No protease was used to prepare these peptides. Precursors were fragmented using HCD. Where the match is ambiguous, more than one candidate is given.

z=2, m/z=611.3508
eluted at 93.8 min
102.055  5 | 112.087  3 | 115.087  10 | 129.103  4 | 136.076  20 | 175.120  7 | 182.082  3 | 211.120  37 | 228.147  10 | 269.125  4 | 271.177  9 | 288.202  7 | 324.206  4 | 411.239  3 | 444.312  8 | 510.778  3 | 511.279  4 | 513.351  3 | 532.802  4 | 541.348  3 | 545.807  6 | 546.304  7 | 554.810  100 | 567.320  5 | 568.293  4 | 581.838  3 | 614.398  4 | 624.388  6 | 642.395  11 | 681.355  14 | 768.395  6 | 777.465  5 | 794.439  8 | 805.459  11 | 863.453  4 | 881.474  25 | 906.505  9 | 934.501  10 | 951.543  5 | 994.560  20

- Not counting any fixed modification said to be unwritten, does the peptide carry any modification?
  Nope.

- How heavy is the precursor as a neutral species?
  (m/z − 1.00728) × 2 = 1220.687 Da.

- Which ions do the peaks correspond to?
  imm. E (102.055) | imm. R-NH3 (112.087) | imm. Y (136.076) | b2-NH3 (211.120) | b2 (228.147) | b5 2+ (271.177) | y2 (288.202) | b3-NH3 (324.206) | b4-NH3 (411.239) | a5 (513.351) | b5 (541.348) | b9 2+ (545.807) | y9-NH3 2+ (567.320) | a6 (614.398) | b6-H2O (624.388) | b6 (642.395) | y5 (681.355) | a7 (777.465) | y6 (794.439) | b7 (805.459) | y7 (881.474) | a8 (906.505) | b8 (934.501) | y8 (994.560)

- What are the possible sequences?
  ARLSLTYERL [high]

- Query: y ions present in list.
  y2, y5, y6, y7 and y8.

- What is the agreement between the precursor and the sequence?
  Calculated m/z 611.3511 implies an error of -0.6 ppm.

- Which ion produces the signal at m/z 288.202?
  The peak at m/z 288.202 is assigned to y2, which represents the last 2 residues (RL), charge 1+.